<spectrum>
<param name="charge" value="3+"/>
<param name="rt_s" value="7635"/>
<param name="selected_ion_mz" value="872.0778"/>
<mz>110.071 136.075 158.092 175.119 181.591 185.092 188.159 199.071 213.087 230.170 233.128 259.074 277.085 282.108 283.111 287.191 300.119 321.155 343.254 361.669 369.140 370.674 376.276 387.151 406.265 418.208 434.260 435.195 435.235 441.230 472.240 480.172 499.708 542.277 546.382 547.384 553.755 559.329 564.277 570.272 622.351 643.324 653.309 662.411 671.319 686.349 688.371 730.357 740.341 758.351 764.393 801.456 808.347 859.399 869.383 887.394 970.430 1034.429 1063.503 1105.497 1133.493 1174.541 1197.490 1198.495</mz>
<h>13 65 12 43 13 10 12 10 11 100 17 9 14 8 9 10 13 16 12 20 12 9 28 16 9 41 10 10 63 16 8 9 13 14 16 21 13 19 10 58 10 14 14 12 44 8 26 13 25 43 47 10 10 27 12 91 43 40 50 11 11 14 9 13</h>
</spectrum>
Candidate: [TMT6plex]-N[Ammonia-loss]GGETSEM[Oxidation]YLIQPSDSIEPYR - likely
Neutral mass: 2613.212 Da
Labelled peaks:
- imm. Y, 136.075
- y1-17, 158.092
- y1, 175.119
- int PS, 185.092
- intact tag, 230.170
- int EM[Oxidation]-18, 259.074
- int EM[Oxidation], 277.085
- int PSD-18, 282.108
- int PSD, 300.119
- y2-17, 321.155
- int PSDS, 387.151
- y3-17, 418.208
- y3, 435.235
- b3, 441.230
- a4, 542.277
- y4, 564.277
- b4, 570.272
- a5, 643.324
- b5-18, 653.309
- b5, 671.319
- a6, 730.357
- b6-18, 740.341
- b6, 758.351
- y6, 764.393
- a7, 859.399
- b7-18, 869.383
- b7, 887.394
- b8-64, 970.430
- b8, 1034.429
- y9, 1063.503
- b9-64, 1133.493
- y10-17, 1174.541
- b9, 1197.490
- b9 iso1, 1198.495

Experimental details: Sample from Sus scrofa domesticus. Conditions of this sample: material: lung tissue; tmt mix: control and hydrogen sulfide inhalation lung samples; fraction: fraction 4. Digestion protease: trypsin. Fragmentation by HCD; spectra measured on Orbitrap Fusion Lumos.